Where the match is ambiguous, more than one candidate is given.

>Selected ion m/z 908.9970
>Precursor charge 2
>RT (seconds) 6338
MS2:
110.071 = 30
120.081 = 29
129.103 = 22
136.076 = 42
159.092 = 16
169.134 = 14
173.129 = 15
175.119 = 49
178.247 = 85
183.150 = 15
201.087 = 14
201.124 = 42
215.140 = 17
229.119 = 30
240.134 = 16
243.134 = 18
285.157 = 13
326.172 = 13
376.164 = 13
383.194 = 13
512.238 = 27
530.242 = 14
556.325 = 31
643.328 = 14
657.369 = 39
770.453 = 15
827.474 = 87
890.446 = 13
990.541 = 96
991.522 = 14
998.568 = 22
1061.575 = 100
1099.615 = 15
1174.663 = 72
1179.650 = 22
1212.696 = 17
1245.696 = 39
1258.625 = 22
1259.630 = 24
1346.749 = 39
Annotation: 175.119 = y1 | 556.325 = y5 | 657.369 = y6 | 770.453 = y7 | 827.474 = y8 | 990.541 = y9 | 1061.575 = y10 | 1174.663 = y11 | 1245.696 = y12 | 1346.749 = y13 | 229.119 = b2 | 643.328 = b6 | 201.124 = a2 | 215.140 = IT internal | 243.134 = LE internal | 136.076 = imm(Y)
Plausible peptides:
#1 IDLETALAYGITGPNLR	99%
PTMs: none | Molecular formula: C81H133N21O26 | Precursor error: +3.5 ppm | Explained intensity: 60% | Backbone bonds with an ion: 11 of 16 | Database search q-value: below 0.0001 | Order not fixed by the main ion series: I1-D2, L3-E4, G13-L16

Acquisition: Source organism: Moorella thermoacetica ATCC 39073. Experimental condition: strain: ATCC 39073. Enzyme: trypsin. Instrument = Orbitrap Fusion Lumos; fragmentation = HCD.